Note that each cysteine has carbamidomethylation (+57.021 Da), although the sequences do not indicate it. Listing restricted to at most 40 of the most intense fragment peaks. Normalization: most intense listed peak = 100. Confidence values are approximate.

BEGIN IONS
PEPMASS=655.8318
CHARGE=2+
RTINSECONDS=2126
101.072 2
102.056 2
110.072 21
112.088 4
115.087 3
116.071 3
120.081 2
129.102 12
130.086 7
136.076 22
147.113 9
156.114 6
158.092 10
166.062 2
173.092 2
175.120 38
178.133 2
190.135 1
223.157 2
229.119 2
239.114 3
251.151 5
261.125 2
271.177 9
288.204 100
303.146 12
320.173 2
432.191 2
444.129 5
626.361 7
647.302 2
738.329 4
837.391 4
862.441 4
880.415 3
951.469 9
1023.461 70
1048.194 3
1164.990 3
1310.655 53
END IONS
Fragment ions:
- imm E, 102.056
- imm R-NH3, 112.088
- imm Y, 136.076
- y1-NH3, 158.092
- y1, 175.120
- internal DL, 229.119
- y2-NH3, 271.177
- y2, 288.204
- b2-NH3, 303.146
- b2, 320.173
- b3-NH3, 432.191
- b6, 738.329
- b7, 837.391
- y8, 862.441
- b9, 1023.461
- prec, 1310.655
Leading candidate: YREAMSVADLR (99%)
Modifications: none
Elemental formula: C55H91N17O18S
Calculated mass: 1309.6449 Da
Share of listed intensity explained: 75%
Bonds covered: 6 of 10
Source protein: Tetratricopeptide repeat protein (HMPREF9195_01450, A0AA87TER6)
Position in protein: 242-252
Residues the ladder does not order: Y1-R2, A4-S6, A8-D9

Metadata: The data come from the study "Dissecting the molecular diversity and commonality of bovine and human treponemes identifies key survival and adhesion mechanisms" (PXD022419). Sample conditions: material: cell pellet. Peptides were generated by digestion with trypsin. Instrument | Q Exactive.